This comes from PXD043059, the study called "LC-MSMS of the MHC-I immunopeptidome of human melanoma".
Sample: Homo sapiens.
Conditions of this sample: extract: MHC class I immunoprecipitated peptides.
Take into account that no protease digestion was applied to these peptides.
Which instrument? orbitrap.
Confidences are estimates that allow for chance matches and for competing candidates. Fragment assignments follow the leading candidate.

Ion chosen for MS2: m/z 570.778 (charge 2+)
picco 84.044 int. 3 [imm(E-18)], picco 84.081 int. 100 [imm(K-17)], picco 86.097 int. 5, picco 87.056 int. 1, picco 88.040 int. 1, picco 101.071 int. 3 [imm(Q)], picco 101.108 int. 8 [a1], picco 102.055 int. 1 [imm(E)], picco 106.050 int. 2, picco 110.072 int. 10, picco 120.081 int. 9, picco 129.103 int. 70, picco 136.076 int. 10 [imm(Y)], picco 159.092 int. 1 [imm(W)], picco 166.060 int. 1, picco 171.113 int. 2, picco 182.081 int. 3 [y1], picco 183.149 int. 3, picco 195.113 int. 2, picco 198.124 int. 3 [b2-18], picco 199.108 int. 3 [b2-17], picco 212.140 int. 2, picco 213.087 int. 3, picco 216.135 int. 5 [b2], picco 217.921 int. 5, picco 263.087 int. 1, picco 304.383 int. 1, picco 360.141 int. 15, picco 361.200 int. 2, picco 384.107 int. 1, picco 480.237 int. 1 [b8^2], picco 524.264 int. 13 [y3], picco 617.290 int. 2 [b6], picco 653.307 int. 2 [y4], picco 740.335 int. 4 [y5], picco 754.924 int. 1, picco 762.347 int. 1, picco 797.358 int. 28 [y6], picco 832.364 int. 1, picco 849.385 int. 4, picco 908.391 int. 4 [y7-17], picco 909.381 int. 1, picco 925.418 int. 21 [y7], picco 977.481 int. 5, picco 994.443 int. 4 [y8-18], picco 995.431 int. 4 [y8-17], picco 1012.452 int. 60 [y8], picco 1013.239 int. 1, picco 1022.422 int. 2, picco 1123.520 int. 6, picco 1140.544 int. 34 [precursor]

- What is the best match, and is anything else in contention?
  KSQGSEWRY
Certainty: 99%
Alternative assignments: -

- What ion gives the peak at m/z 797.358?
  m/z 797.358 represents y6, namely the last 6 residues (GSEWRY), charge 1+.